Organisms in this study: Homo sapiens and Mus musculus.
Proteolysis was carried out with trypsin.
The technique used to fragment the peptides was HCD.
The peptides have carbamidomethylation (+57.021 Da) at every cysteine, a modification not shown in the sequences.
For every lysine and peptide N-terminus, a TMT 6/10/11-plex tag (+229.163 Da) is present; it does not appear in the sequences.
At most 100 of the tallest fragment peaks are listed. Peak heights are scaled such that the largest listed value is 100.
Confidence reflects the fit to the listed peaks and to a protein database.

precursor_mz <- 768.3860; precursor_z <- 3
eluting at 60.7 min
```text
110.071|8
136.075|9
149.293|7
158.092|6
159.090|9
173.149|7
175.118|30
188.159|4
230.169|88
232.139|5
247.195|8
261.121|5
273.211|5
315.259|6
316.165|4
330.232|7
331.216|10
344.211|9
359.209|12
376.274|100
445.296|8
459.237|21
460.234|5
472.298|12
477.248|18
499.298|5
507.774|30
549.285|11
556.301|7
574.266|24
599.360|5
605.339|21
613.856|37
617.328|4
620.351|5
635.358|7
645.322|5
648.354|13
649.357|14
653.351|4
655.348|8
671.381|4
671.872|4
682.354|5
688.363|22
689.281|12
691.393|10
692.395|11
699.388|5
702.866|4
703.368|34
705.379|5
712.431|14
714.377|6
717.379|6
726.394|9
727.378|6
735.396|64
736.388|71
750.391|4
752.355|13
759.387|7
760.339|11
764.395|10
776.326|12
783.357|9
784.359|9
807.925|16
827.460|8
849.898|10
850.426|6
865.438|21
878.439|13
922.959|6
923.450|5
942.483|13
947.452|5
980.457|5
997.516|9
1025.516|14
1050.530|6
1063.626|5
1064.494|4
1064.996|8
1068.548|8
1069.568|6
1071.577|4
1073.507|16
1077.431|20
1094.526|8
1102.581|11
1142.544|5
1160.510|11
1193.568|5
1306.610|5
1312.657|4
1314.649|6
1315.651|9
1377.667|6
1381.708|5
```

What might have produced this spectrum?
{"NDN[Deamidated]DSWDYTKPYLGR": "99%"}

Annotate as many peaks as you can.
whole tag = 230.17 | y8²⁺ = 613.86 | y1 = 175.12 | b3 = 574.27 | y5 = 605.34 | y12²⁺ = 865.44 | b2 = 459.24 | b7 = 1077.43 | y11²⁺ = 807.93 | b5 = 776.33 | b4 = 689.28 | b10²⁺ = 849.90 | immonium W = 159.09 | b1 = 344.21 | immonium Y = 136.08 | b14²⁺ = 1065.00 | y1-NH3 = 158.09 | y13²⁺ = 922.96 | y14²⁺ = 980.46 | y2 = 232.14 | y7 = 1063.63

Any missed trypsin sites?
Zero missed sites.

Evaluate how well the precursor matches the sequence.
Error in ppm: +3.9 (calculated m/z 768.3830).